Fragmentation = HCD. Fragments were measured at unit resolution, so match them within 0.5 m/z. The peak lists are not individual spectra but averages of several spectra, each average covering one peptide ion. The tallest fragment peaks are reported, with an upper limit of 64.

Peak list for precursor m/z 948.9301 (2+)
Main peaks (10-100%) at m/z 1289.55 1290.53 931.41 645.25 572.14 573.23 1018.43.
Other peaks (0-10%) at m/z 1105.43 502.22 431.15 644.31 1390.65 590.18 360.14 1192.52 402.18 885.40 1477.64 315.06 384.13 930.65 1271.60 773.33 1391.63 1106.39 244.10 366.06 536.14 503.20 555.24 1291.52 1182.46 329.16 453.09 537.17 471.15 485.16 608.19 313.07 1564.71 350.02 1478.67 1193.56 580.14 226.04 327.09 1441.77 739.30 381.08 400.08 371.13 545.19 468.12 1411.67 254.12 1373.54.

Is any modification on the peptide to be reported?
Nope.

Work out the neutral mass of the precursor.
1895.846 Da; that is (m/z − 1.00728) times 2.

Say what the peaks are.
360.14 y3 | 431.15 y4 | 502.22 y5 | 573.23 y6 | 644.31 y7 | 773.33 y8 | 931.41 y10 | 1018.43 y11 | 1105.43 y12 | 1192.52 y13 | 1289.55 y14 | 645.25 y14²⁺ | 1390.65 y15 | 1477.64 y16 | 1564.71 y17 | 608.19 b7 | 485.16 y5-NH3 | 555.24 y6-H2O | 1271.60 y14-H2O | 1373.54 y15-NH3 | 315.06 b4-H2O | 402.18 b5-H2O | 590.18 b7-H2O | 580.14 a7 | 503.20 y5 isotope | 1193.56 y13 isotope | 1290.53 y14 isotope | 1391.63 y15 isotope | 1478.67 y16 isotope

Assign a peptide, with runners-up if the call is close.
1. ASSSSSTPSSSASEAAAAGQR (confidence 99%)

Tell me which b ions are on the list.
b7.

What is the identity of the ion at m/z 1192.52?
The signal at m/z 1192.52 corresponds to y13, namely the last 13 residues (SSSASEAAAAGQR), charge 1+.